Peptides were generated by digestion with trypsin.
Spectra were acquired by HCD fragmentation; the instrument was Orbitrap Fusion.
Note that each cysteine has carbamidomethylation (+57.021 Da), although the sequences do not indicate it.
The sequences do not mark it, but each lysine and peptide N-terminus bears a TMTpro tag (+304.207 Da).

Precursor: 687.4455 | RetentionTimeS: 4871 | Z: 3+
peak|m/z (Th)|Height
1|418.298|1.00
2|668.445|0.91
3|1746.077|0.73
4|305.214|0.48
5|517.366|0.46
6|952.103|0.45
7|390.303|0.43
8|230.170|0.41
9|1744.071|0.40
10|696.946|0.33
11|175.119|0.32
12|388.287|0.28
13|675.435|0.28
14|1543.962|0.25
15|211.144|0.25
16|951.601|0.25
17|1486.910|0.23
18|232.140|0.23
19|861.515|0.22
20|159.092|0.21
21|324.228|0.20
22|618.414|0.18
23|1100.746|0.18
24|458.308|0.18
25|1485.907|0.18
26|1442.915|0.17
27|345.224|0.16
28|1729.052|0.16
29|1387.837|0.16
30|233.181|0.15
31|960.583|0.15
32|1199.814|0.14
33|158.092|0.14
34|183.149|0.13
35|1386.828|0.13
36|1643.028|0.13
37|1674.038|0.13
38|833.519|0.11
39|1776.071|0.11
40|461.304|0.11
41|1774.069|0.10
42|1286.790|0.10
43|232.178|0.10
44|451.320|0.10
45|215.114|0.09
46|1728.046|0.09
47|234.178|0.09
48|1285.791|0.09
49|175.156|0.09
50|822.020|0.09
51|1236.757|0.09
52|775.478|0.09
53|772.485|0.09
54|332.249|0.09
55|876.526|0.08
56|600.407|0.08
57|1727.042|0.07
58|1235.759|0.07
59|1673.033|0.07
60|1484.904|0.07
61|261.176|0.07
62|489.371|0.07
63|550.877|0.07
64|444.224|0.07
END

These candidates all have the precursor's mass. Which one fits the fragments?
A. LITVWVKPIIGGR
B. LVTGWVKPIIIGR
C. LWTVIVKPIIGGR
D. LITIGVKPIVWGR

Candidate B. b and y ions matched: 5 for A, 21 for B, 5 for C and 5 for D.

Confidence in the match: 0.99
Peak labels: y1 = 175.119, y2 = 232.140, y3 = 345.224, y4 = 458.308, y6 = 668.445, y7 = 1100.746, y7^2 = 550.877, y8 = 1199.814, y8^2 = 600.407, y10 = 1442.915, y11 = 1543.962, y11^2 = 772.485, y12 = 1643.028, y12^2 = 822.020, b1 = 418.298, b2 = 517.366, b3 = 618.414, b4 = 675.435, b5 = 861.515, b6 = 960.583, b7^2 = 696.946, y1-NH3 = 158.092, y2-NH3 = 215.114, a1 = 390.303, a2 = 489.371, a5 = 833.519, internal-PI-CO = 183.149, internal-PI = 211.144, internal-PII = 324.228, internal-VTGW = 444.224, internal-GWVK = 775.478, imm. W = 159.092, whole tag = 305.214